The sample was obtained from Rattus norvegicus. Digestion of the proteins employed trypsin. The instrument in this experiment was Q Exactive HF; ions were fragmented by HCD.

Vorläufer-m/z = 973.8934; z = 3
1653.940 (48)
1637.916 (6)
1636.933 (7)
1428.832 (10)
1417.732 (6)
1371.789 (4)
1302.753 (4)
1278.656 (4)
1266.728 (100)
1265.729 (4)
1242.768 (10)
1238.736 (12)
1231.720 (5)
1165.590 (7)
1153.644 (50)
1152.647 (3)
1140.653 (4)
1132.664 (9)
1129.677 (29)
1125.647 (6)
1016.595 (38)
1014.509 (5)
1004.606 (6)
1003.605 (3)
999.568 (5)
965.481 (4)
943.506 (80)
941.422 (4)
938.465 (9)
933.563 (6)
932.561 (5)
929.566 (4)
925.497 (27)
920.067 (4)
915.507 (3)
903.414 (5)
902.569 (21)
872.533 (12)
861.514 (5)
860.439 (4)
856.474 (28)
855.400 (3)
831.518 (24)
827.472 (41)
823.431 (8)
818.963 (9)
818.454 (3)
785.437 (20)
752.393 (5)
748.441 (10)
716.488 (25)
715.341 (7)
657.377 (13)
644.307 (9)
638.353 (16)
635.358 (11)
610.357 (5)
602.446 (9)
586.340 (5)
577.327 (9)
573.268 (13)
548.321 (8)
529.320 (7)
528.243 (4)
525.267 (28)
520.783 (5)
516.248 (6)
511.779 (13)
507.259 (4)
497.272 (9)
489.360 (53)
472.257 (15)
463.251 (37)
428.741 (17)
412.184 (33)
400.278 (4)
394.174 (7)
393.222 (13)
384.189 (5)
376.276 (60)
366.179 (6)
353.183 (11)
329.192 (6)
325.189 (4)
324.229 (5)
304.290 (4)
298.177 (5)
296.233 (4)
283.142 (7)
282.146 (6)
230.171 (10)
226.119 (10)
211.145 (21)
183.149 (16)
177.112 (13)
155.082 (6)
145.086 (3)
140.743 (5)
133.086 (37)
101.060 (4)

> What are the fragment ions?
376.276 -> y1 +K[+229.1629], 489.360 -> y2 +I, 602.446 -> y3 +I, 716.488 -> y4 +N, 831.518 -> y5 +D, 1016.595 -> y7 +NA, 1129.677 -> y8 +I, 1242.768 -> y9 +I, 1428.832 -> y11 +GE, 1653.940 -> y14 +PGA, 827.472 -> y14^2, 400.278 -> b2 +[+229.1629]-GI, 529.320 -> b3 +E, 586.340 -> b4 +G, 657.377 -> b5 +A, 785.437 -> b6 +Q, 856.474 -> b7 +A, 943.506 -> b8 +S, 1153.644 -> b10 +PL, 1266.728 -> b11 +I, 999.568 -> y7-NH3, 818.963 -> y14-NH3^2, 925.497 -> b8-H2O, 915.507 -> a8, 1125.647 -> a10, 1238.736 -> a11, 155.082 -> internal PG, 183.149 -> internal PL-CO, 211.145 -> internal PL, 226.119 -> internal PGA, 283.142 -> internal PGAG, 298.177 -> internal SPL, 324.229 -> internal PLI, 384.189 -> internal QASP, 412.184 -> internal PGAGE, 525.267 -> internal PGAGEI, 230.171 -> cleaved tag

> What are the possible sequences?
[+229.1629]-GIEGAQASPLIPGAGEIINADNIIK[+229.1629] (secure, 99%)

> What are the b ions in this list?
b2, b3, b4, b5, b6, b7, b8, b10 and b11.

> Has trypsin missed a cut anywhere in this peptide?
No missed cleavages.

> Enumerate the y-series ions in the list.
y1, y2, y3, y4, y5, y7, y8, y9, y11 and y14.

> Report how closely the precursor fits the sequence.
Against the calculated m/z of 973.8900, the error is +3.5 ppm.